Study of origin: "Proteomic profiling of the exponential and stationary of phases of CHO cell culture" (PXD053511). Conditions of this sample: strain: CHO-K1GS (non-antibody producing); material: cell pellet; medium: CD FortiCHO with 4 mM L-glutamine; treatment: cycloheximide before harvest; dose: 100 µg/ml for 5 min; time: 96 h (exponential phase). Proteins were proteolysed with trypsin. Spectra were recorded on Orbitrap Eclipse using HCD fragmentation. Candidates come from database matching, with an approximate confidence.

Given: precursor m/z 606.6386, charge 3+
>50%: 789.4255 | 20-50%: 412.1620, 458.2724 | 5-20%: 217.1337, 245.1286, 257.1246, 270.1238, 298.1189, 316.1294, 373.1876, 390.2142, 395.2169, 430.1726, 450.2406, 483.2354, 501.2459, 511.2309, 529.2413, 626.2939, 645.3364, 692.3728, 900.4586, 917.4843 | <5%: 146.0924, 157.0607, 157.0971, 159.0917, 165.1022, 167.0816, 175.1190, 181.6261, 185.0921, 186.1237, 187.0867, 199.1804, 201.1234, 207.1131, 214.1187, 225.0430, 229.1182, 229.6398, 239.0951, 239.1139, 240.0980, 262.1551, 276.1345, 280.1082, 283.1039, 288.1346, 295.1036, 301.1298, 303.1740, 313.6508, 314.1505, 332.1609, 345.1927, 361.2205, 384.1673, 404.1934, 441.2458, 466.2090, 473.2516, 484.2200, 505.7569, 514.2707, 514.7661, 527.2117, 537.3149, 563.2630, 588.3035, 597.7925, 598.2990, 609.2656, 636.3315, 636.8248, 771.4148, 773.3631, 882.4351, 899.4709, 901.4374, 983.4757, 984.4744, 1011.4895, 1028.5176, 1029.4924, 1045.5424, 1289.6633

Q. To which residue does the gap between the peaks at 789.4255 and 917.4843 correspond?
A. They sit 128.0588 apart, and that matches glutamine (Q) (residue mass 128.0586).

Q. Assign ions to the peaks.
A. 789.4255 [y7+], 412.1620 [b3-H2O+], 458.2724 [y4+], 501.2459 [a4+], 373.1876 [PFQ internal], 430.1726 [b3+], 692.3728 [y6+], 917.4843 [y8+], 395.2169 [y7++], 529.2413 [b4+], 298.1189 [b2-H2O+], 645.3364 [y11++], 245.1286 [PF internal], 511.2309 [b4-H2O+], 217.1337 [PF-CO internal], 316.1294 [b2+], 626.2939 [b5+], 257.1246 [QQ internal], 900.4586 [y8-NH3+], 450.2406 [y8-H2O++], 288.1346 [a2+], 175.1190 [y1+], 771.4148 [y7-H2O+], 636.8248 [y11-NH3++], 276.1345 [FQ internal], 186.1237 [NV-CO internal], 1045.5424 [y9+], 441.2458 [y4-NH3+], 1028.5176 [y9-NH3+], 185.0921 [PS internal], 514.2707 [y9-H2O++], 229.6398 [y4++], 514.7661 [y9-NH3++], 404.1934 [FQQ internal], 314.1505 [PSF-H2O internal], 598.2990 [a5+], 773.3631 [b6+], 361.2205 [y3+], 899.4709 [y8-H2O+], 167.0816 [PS-H2O internal], 301.1298 [WN internal], 157.0971 [PS-CO internal], 214.1187 [NV internal], 332.1609 [PSF internal], 1289.6633 [y11+], 159.0917 [immonium W], 636.3315 [y11-H2O++], 303.1740 [y5++], 609.2656 [b5-NH3+]

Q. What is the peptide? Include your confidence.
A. EWNVPFQQPSFPSVR, probability 0.99